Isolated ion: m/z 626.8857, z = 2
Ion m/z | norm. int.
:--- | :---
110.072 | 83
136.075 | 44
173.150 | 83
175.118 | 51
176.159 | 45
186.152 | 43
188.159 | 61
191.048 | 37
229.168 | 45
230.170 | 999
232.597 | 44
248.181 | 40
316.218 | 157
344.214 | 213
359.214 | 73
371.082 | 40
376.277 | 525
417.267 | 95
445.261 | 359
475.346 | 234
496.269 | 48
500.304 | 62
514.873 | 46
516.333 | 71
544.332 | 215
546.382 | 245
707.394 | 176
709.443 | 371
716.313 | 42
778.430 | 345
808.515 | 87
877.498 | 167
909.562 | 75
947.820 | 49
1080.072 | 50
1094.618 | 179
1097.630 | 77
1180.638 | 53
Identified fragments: y(1) 376.277, y(2) 475.346, y(3) 546.382, y(4) 709.443, y(5) 808.515, y(6) 909.562, b(1) 344.214, b(2) 445.261, b(3) 544.332, b(4) 707.394, b(5) 778.430, b(6) 877.498, a(1) 316.218, a(2) 417.267, a(3) 516.333, immonium Y 136.075, tag ion 230.170
Proposed peptide: (tmt)-NTVYAVK(tmt)
Chance of being right: 0.99
Modified residues: a TMT 6/10/11-plex tag on the N-terminus and a TMT 6/10/11-plex tag on K7; Elemental formula: C52[13C]8H99N11[15N]2O15; Mass error: -1.9 ppm; Share of listed intensity explained: 78%; Cleavages seen: 6 of 6; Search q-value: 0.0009; From protein: Interleukin-1 receptor-associated kinase 1 (IRAK1, P51617); Residues: 233-239

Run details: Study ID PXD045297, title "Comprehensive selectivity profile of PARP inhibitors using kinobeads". Sample source (organism): Homo sapiens. Conditions of this sample: material: lysate mix of HEK293, K-562, HepG2 cells and placenta; method: kinobeads pull-down, TMT labelled. Peptides were generated by digestion with trypsin.